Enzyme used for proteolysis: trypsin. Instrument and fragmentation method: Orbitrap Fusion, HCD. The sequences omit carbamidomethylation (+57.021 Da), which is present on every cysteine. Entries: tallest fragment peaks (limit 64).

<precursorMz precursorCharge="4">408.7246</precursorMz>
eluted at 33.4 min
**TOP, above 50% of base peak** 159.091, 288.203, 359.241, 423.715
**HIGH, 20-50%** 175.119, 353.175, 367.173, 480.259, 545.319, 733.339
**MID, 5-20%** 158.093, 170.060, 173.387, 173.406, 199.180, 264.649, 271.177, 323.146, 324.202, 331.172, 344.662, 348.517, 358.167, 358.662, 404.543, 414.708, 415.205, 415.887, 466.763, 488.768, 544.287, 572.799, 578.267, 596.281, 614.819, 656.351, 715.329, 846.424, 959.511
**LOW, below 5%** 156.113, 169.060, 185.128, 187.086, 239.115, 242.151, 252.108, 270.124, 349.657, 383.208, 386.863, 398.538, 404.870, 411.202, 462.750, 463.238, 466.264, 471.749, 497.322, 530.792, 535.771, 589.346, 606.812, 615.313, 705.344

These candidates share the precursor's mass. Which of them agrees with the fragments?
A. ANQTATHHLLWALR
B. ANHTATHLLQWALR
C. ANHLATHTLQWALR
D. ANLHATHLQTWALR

Chosen: B (ANHTATHLLQWALR). Matched b and y ion counts: 5 for A, 13 for B, 10 for C and 5 for D.

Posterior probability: 99%
Peak identities: 158.09 a2, 159.09 imm(W), 169.06 b2-NH3, 175.12 y1, 185.13 internal AL, 239.12 b5-H2O(2+), 242.15 internal LQ, 252.11 internal NH, 264.65 y4-NH3(2+), 271.18 y2-NH3, 288.20 y2, 323.15 b3, 358.17 b7-H2O(2+), 358.66 b7-NH3(2+), 359.24 y3, 367.17 b7(2+), 411.20 internal HTAT, 414.71 b8-H2O(2+), 415.21 b8-NH3(2+), 423.72 b8(2+), 471.75 b9-NH3(2+), 480.26 b9(2+), 535.77 b10-NH3(2+), 544.29 b10(2+), 545.32 y4, 578.27 b6-H2O, 596.28 b6, 656.35 y5-NH3, 705.34 a7, 715.33 b7-H2O, 733.34 b7, 846.42 b8, 959.51 b9